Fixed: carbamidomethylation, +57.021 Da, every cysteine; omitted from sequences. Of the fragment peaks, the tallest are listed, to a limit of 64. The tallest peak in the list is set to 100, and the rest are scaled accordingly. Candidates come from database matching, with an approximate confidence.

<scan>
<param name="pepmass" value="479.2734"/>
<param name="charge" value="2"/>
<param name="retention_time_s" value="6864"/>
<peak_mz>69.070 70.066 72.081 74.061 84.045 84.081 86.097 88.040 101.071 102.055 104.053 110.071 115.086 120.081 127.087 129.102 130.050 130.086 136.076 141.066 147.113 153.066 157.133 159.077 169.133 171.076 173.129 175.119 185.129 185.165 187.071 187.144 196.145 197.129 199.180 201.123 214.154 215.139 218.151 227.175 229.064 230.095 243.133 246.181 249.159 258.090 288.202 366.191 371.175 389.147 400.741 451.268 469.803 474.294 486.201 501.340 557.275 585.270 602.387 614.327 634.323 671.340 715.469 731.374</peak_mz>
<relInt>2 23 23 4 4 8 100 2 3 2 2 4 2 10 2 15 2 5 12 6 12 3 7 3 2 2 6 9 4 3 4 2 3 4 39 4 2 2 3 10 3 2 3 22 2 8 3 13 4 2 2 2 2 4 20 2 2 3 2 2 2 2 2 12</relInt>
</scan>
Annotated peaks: y1 +K at 147.113, y2 +V at 246.181, y4 +LD at 474.294, y5 +C at 634.323, y6 +P at 731.374, y6 2+ at 366.191, b2 +IL at 227.175, y1-H2O at 129.102, y1-NH3 at 130.086, a2 at 199.180, int(PC-CO) at 230.095, int(PC) at 258.090, int(LPC) at 371.175, int(CLD) at 389.147, int(PCLD) at 486.201, int(PCLDV) at 585.270, P immonium at 70.066, V immonium at 72.081, K-NH3 immonium at 84.081, L/I immonium at 86.097, D immonium at 88.040
Peptide: ILPCLDVK [95%]
Precursor error: -4.4 ppm; Explained intensity: 68%; Cleavages seen: 5 of 7; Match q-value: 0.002; Order taken from the database: L5-D6

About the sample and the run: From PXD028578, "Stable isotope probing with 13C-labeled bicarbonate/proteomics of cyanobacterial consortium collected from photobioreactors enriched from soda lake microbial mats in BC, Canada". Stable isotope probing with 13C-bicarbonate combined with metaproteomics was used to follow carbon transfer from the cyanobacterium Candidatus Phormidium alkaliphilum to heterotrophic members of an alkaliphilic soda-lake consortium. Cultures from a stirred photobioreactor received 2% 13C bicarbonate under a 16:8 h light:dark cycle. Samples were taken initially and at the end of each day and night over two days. Conditions of this sample: organism: cyanobacterial consortium (Candidatus Phormidium alkaliphilum with heterotrophic bacteria); material: cell pellet; treatment: 13C-bicarbonate (2% 13C); setting: stirred photobioreactor, 16:8 h light:dark. Enzyme used for proteolysis: trypsin. Fragmentation was carried out by HCD, with Q Exactive as the instrument.